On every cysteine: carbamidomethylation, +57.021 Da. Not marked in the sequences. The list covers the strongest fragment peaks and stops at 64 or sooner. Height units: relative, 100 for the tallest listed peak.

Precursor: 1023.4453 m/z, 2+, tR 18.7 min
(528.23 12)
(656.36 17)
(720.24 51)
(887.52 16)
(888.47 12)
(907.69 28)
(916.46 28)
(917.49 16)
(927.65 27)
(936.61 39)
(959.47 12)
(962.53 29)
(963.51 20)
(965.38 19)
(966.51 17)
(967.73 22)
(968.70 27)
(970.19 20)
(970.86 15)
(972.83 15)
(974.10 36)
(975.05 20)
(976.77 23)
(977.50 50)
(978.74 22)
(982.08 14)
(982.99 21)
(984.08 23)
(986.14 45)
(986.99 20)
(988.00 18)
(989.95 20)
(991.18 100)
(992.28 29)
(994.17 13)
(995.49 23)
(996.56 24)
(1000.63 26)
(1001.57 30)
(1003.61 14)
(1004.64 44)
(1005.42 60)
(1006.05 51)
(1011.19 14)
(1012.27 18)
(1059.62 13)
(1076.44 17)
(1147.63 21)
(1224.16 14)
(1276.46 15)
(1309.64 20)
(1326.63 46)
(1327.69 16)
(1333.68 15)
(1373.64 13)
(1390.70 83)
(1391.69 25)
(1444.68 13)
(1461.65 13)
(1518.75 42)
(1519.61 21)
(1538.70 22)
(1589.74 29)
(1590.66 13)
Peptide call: VDGGQAGAGGEANGGKPDGM[Oxidation]EVG, 99%
Modifications: oxidation on M20 | Calculated mass: 2044.8756 Da | Precursor error: +0.2 ppm | Share of listed intensity explained: 42% | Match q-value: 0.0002 | Protein: U2A'/phosphoprotein 32 family A C-terminal domain-containing protein (CHLRE_16g679600v5, A0A2K3CV63) | Protein's organism: Chlamydomonas reinhardtii | Order taken from the database: G3-Q5, G14-K16, P17-D18, G19-E21
Labelled peaks:
mz,ion
528.23,b(6)
656.36,b(8)
720.24,y(7)
916.46,y(21)^2
936.61,b(21)^2
962.53,y(10)
963.51,y(10) M+1
974.10,y(22)^2
986.14,b(22)^2
1076.44,y(11)
1147.63,y(12)
1276.46,y(13)
1309.64,b(16)-17
1326.63,b(16)
1327.69,b(16) M+1
1333.68,y(14)
1373.64,y(15)-17
1390.70,y(15)
1391.69,y(15) M+1
1444.68,y(16)-17
1461.65,y(16)
1518.75,y(17)
1519.61,y(17) M+1
1538.70,b(18)
1589.74,y(18)
1590.66,y(18) M+1

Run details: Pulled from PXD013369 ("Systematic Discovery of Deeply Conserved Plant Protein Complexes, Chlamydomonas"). The sample is from Chlamydomonas reinhardtii. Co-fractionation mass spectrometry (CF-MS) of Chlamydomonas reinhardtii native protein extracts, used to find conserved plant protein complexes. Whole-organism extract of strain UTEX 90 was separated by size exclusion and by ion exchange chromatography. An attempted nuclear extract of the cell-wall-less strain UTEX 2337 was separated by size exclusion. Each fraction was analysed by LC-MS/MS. Conditions of this sample: run type: fraction series; material: whole cells; fraction: 50. Protein digestion was performed with trypsin. Acquired with CID fragmentation. Fragments were measured at unit resolution, so match them within 0.5 m/z.